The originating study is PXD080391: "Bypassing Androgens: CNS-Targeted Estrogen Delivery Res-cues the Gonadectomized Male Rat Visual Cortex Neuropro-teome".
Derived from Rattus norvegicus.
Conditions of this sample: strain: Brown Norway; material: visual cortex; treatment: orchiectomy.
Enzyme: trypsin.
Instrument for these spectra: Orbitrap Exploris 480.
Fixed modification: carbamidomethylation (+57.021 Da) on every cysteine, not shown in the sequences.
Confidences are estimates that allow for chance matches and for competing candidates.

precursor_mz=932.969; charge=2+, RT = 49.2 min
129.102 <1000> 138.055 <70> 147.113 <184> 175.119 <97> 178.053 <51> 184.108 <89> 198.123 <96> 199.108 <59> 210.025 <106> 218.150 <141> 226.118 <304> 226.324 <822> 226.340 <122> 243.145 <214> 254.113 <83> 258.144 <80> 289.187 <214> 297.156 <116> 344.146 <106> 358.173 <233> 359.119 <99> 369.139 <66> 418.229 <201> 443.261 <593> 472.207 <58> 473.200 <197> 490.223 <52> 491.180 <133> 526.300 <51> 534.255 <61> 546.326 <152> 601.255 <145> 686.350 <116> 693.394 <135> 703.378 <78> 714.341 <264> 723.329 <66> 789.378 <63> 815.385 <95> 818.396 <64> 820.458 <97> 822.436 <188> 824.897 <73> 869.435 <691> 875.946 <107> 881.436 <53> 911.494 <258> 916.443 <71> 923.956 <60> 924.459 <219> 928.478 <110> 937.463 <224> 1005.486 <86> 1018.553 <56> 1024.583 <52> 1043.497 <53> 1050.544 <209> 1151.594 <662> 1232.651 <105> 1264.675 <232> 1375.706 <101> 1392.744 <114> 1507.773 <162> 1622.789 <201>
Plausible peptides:
- NKDDQITLDEFKEAAK (confidence 99%)
Formula: C80H129N21O30; Matched intensity: 59%; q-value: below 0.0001; Organism: Rattus norvegicus; Order not fixed by the main ion series: none
Assigned peaks:
  147.113 y1
  218.150 y2
  289.187 y3
  418.229 y4
  546.326 y5
  693.394 y6
  822.436 y7
  937.463 y8
  1050.544 y9
  1151.594 y10
  1264.675 y11
  1392.744 y12
  1507.773 y13
  1622.789 y14
  875.946 y15++
  243.145 b2
  358.173 b3
  473.200 b4
  601.255 b5
  714.341 b6
  815.385 b7
  928.478 b8
  1043.497 b9
  129.102 y1-H2O
  1375.706 y12-NH3
  226.118 b2-NH3
  686.350 a6
  923.956 precursor-H2O++
  924.459 precursor-NH3++
  258.144 int. KE
  359.119 int. DDQ
  472.207 int. DDQI
  534.255 int. EFKE